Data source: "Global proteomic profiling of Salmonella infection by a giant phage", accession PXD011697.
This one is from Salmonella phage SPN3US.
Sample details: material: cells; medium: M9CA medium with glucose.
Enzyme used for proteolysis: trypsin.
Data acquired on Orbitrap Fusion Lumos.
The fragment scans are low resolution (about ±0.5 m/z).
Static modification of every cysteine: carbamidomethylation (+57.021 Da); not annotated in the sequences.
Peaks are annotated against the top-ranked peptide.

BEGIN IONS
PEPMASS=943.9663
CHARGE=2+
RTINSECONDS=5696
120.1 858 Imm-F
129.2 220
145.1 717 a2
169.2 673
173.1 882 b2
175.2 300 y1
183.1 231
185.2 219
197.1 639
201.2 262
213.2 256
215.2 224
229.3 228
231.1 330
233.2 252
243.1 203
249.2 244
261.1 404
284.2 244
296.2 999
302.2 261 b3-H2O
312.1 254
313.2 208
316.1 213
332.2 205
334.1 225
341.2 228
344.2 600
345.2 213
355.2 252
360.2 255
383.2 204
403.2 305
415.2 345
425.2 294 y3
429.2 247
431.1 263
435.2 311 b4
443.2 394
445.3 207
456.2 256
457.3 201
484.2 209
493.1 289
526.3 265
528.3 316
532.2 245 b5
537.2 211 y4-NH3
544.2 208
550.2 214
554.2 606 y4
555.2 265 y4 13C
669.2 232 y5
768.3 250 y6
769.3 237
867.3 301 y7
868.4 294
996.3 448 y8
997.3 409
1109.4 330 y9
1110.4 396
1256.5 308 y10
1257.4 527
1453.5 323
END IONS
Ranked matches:
  TAFDPVFLEVVDESYR (99%)
Modifications: none
Chemical formula: C87H127N19O28
Calculated mass: 1885.9098 Da
Mass error: +4.4 ppm
Bond coverage: 12 of 15
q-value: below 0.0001
Observed mass: 1885.918 Da
Order not shown by the fragments: T1-A2, F3-D4, S14-Y15